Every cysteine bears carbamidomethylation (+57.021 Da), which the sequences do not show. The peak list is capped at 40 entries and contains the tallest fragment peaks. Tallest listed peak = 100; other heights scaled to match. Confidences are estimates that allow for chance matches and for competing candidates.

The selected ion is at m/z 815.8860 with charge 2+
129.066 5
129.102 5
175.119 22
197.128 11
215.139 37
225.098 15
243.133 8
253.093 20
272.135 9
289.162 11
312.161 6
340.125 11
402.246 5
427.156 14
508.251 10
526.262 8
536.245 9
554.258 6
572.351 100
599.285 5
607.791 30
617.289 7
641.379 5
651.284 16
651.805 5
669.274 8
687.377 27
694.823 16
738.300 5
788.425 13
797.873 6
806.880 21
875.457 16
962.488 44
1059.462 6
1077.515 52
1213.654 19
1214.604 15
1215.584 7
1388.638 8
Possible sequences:
1) EISSHDSSTN(deam)GLINR: 99%
PTMs: deamidation on N10
Monoisotopic mass: 1629.7594 Da
Mass error: -1.2 ppm
Share of listed intensity explained: 79%
Bond coverage: 11 of 14
Protein: Glucose-6-phosphate isomerase (pgi, P0A6T2)
Residues: 529-543
Organism: Escherichia coli
Stretches of unproven order: E1-I2, G11-L12
Explained peaks: [(175.119, "y1"), (289.162, "y2"), (402.246, "y3"), (572.351, "y5"), (687.377, "y6"), (788.425, "y7"), (875.457, "y8"), (962.488, "y9"), (1077.515, "y10"), (607.791, "y11^2+"), (1388.638, "y13"), (694.823, "y13^2+"), (243.133, "b2"), (554.258, "b5"), (272.135, "y2-NH3"), (536.245, "b5-H2O"), (738.300, "b7-H2O"), (215.139, "a2"), (526.262, "a5"), (806.880, "parent-H2O^2+"), (225.098, "int(SH)"), (253.093, "int(HD)"), (340.125, "int(SHD)"), (427.156, "int(SSHD)")]

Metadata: The sample was sourced from Escherichia coli. Digestion of the proteins employed trypsin. Setup: Q Exactive, HCD.